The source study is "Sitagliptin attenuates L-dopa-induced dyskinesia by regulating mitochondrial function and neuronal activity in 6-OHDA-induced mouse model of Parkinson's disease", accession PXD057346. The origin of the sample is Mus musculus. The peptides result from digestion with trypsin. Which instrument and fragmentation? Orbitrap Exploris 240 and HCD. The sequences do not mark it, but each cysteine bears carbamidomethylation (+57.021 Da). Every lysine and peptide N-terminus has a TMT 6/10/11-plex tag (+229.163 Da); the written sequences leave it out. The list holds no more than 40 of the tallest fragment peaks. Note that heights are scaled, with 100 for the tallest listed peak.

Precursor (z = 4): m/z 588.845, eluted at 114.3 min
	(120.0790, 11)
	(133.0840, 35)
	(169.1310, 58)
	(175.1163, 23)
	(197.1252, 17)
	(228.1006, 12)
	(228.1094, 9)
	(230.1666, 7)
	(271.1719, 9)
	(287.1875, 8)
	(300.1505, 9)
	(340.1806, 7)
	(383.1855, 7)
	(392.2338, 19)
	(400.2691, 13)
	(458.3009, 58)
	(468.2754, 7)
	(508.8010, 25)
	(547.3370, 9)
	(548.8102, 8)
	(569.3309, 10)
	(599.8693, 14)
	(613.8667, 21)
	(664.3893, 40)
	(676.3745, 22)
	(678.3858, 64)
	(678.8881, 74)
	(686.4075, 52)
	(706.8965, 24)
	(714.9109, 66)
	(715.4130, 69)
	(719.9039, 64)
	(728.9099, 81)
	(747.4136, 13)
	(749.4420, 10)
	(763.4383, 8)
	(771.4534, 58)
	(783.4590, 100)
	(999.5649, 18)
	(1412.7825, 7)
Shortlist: {"GIFEALRPLETLPVEGLIR": "99%"}
Intensity explained: 69%
Bonds covered: 13 of 18
Source protein: Cytoplasmic dynein 1 heavy chain 1 (Dync1h1, Q9JHU4)
Position in protein: 2803-2821
Species: Mus musculus
Observed mass: 2351.351 Da
Order not fixed by the main ion series: L6-R7, P8-L9, V14-E15, G16-I18
Fragment assignments: 175.1163 [y1]; 458.3009 [y4]; 686.4075 [y6]; 783.4590 [y7]; 392.2338 [y7^2]; 287.1875 [b1]; 400.2691 [b2]; 547.3370 [b3]; 676.3745 [b4]; 747.4136 [b5]; 508.8010 [b7^2]; 613.8667 [b9^2]; 678.3858 [b10^2]; 728.9099 [b11^2]; 271.1719 [y2-NH3]; 569.3309 [y5-H2O]; 999.5649 [b7-NH3]; 548.8102 [b8-NH3^2]; 719.9039 [b11-H2O^2]; 169.1310 [internal PV-CO]; 197.1252 [internal PV]; 300.1505 [internal EGL]; 340.1806 [internal PLE]; 383.1855 [internal PVEG]; 120.0790 [F immonium]; 230.1666 [tag ion]; 678.8881 [b10^2 M+1]